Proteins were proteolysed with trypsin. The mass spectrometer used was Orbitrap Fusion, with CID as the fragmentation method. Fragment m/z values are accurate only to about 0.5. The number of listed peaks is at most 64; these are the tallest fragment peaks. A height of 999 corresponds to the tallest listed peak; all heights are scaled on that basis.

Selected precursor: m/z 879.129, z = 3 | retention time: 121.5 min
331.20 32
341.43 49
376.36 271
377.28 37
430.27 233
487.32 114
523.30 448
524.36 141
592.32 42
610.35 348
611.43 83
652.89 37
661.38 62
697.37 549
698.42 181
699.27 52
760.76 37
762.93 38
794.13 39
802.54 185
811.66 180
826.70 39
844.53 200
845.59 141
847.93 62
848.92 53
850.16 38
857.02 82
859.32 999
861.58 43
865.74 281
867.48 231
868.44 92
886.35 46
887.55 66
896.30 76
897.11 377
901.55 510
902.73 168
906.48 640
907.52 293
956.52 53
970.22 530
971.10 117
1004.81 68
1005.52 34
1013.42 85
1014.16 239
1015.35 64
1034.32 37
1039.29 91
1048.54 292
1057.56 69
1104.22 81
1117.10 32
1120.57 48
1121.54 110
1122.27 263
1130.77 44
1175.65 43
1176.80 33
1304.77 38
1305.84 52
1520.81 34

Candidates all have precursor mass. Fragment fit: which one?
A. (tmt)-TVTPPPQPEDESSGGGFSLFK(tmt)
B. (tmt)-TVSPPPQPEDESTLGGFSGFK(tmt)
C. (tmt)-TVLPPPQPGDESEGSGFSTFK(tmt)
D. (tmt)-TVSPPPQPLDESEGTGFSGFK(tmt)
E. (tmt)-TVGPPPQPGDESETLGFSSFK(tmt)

E = (tmt)-TVGPPPQPGDESETLGFSSFK(tmt).

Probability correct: 99%
Assignments:
m/z 906.48: b7
m/z 697.37: y4
m/z 970.22: b17++
m/z 901.55: y6
m/z 523.30: y2
m/z 610.35: y3
m/z 907.52: b7 13C
m/z 865.74: y14++
m/z 376.36: y1
m/z 430.27: b2
m/z 844.53: y5
m/z 802.54: b14-H2O++
m/z 698.42: y4 13C
m/z 811.66: b14++
m/z 902.73: y6 13C
m/z 524.36: y2 13C
m/z 845.59: y5 13C
m/z 487.32: b3
m/z 1121.54: b20-H2O++
m/z 1013.42: b18++
m/z 611.43: y3 13C
m/z 887.55: b16-H2O++
m/z 1130.77: b20++
m/z 1175.65: b10
m/z 592.32: y3-H2O
m/z 1304.77: b11
m/z 377.28: y1 13C
m/z 760.76: b13++
m/z 652.89: b11++
m/z 1520.81: b13
m/z 1176.80: b10 13C
m/z 331.20: b1